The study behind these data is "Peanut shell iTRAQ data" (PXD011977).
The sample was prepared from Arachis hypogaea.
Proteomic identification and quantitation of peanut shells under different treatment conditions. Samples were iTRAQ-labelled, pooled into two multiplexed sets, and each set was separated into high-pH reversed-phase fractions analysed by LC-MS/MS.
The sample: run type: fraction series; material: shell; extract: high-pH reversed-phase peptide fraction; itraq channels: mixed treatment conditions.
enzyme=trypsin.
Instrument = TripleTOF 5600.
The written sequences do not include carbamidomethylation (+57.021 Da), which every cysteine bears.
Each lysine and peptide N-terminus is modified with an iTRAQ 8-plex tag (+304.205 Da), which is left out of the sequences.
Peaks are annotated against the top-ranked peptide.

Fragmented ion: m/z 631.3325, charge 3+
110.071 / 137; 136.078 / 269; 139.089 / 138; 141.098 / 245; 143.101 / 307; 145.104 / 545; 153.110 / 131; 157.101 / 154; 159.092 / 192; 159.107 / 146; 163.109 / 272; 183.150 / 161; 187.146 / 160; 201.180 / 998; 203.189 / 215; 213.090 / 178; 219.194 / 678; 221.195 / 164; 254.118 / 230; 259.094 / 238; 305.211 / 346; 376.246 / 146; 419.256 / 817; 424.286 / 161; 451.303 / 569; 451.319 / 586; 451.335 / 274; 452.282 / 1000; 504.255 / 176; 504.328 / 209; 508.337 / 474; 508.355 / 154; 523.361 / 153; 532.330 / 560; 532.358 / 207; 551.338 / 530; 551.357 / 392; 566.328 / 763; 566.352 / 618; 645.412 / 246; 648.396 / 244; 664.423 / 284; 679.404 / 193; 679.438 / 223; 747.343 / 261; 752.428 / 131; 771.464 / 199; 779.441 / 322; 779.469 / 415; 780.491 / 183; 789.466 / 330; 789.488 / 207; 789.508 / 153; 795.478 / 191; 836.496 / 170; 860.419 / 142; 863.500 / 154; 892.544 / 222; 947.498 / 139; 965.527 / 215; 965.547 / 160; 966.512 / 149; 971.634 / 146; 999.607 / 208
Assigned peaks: 451.319 [y1 +K] | 566.352 [y2 +D] | 679.438 [y3 +I] | 780.491 [y4 +T] | 452.282 [b1 +F] | 551.357 [b2 +V] | 664.423 [b3 +L] | 779.469 [b4 +D] | 836.496 [b5 +G] | 965.527 [b6 +E] | 947.498 [b6-18] | 424.286 [a1] | 523.361 [a2]
Leading candidate: FVLDGEM[+15.9949]TIDK
Estimated confidence: 0.99
Modified residues: oxidation on M7
Precursor mass error: -24.6 ppm
Share of listed intensity explained: 24%
Cleavages seen: 10 of 10